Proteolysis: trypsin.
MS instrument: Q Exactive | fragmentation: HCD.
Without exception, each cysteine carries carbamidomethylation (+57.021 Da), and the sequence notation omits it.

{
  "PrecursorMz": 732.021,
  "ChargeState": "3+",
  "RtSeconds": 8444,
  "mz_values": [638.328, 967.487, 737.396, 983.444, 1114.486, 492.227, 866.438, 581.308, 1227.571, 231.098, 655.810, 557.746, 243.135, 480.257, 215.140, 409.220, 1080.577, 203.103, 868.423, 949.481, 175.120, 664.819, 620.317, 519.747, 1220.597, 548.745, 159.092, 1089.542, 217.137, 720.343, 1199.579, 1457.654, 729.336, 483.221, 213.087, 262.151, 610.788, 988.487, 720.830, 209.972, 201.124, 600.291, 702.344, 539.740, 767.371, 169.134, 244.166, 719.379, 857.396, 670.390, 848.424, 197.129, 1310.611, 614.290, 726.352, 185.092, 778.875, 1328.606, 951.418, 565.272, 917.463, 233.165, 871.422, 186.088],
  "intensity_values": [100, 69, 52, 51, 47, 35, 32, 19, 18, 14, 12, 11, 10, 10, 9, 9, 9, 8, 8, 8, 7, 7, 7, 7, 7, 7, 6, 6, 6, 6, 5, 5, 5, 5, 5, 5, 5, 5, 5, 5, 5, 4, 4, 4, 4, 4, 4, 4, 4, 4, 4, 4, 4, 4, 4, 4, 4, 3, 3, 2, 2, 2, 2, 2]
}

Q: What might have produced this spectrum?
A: YGRSTTTTDMITEVGTAFSR - 0.99

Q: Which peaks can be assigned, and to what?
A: {"175.12": "y1", "262.15": "y2", "409.22": "y3", "480.26": "y4", "581.31": "y5", "638.33": "y6", "737.40": "y7", "866.44": "y8", "967.49": "y9", "1080.58": "y10", "565.27": "b5", "767.37": "b7", "868.42": "b8", "983.44": "b9", "492.23": "b9++", "1114.49": "b10", "557.75": "b10++", "1227.57": "b11", "614.29": "b11++", "1328.61": "b12", "664.82": "b12++", "1457.65": "b13", "729.34": "b13++", "778.88": "b14++", "620.32": "y6-H2O", "719.38": "y7-H2O", "848.42": "y8-H2O", "949.48": "y9-H2O", "857.40": "y16-NH3++", "483.22": "b9-H2O++", "548.75": "b10-H2O++", "1310.61": "b12-H2O", "655.81": "b12-H2O++", "1199.58": "a11", "726.35": "precursor-NH3+++", "185.09": "internal TT-H2O", "197.13": "internal IT-H2O", "203.10": "internal TT", "213.09": "internal TE-H2O", "215.14": "internal IT", "231.10": "internal TE"}

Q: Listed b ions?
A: b5, b7, b8, b9, b10, b11, b12, b13 and b14.

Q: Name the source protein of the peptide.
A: ATP-dependent (S)-NAD(P)H-hydrate dehydratase (Naxd, Q9CZ42), residues 320 to 339.

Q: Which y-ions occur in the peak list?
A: y1, y2, y3, y4, y5, y6, y7, y8, y9 and y10.